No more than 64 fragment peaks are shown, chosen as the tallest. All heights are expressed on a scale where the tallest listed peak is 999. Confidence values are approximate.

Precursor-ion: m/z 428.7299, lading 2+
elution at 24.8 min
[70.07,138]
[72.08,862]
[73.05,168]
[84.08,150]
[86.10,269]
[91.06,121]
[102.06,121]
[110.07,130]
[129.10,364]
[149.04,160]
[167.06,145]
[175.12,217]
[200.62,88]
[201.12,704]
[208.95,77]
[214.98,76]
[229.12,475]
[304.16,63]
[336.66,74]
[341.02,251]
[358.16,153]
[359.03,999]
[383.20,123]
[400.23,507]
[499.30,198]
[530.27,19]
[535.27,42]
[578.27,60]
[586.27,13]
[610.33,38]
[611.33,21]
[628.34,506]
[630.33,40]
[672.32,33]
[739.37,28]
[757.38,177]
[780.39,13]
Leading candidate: VEEVPQR
Estimated probability: 99%
Mods: none; Intensity explained: 56%; Backbone bonds with an ion: 5 of 6; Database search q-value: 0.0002; Species: Mus musculus; Order not shown by the fragments: P5-Q6
Annotation:
175.12: y1
400.23: y3
499.30: y4
628.34: y5
757.38: y6
229.12: b2
358.16: b3
383.20: y3-17
610.33: y5-18
739.37: y6-18
201.12: a2
70.07: immonium P
72.08: immonium V
102.06: immonium E

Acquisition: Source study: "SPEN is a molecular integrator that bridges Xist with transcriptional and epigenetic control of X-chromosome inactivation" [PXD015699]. The sample analysed here came from Mus musculus. Sample conditions: material: nuclear extract; extract: GFP-trap immunoprecipitate. Proteins were subjected to digestion with trypsin. The mass spectrometer used was Q Exactive HF-X, with HCD as the fragmentation method.